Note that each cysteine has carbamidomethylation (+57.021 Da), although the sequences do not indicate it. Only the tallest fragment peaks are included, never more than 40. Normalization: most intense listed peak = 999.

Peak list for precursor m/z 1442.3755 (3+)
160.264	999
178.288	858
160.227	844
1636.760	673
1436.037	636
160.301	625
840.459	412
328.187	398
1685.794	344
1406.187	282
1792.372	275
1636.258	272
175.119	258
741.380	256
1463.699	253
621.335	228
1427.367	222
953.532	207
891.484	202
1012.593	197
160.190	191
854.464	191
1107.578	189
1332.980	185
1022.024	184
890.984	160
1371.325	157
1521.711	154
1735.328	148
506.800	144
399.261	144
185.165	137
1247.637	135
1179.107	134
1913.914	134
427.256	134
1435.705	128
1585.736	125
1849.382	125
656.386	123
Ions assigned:
175.119	y1 +R
656.386	y5
1012.593	y8 +VKE
506.800	y8(2+)
621.335	y11(2+) +GGD
840.459	y15(2+)
890.984	y16(2+) +T
328.187	b3 +LVD
427.256	b4 +V
741.380	b7 +AQD
854.464	b8 +L
953.532	b9 +V
185.165	a2
399.261	a4
891.484	y16(2+) M+1
First choice: LVDVAQDLVVTEDDCGTHEGIM(+15.99)MTPVIEGGDVKEPLRDR - 0.50 / LVDVAQDLVVTEDDCGTHEGIMM(+15.99)TPVIEGGDVKEPLRDR - 0.40
From protein: DNA-directed RNA polymerase subunit beta' (rpoC, P0A8T8)
Species: Escherichia coli
Neutral mass: 4324.105 Da

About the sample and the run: Species sampled: Escherichia coli. The study examines how the 30S ribosomal subunit is recruited to mRNAs by ribosomal protein bS1 and RNA polymerase, combining cryo-EM, single-molecule fluorescence and whole-cell cross-linking mass spectrometry. These runs are peptide size-exclusion fractions of one cross-linked E. coli sample enriched by RNA polymerase (RpoB) pull-down, each injected once or twice. The sample: fraction: peptide SEC fraction 5. Proteins were cut into peptides with trypsin. Data were collected with HCD fragmentation on Orbitrap Fusion Lumos.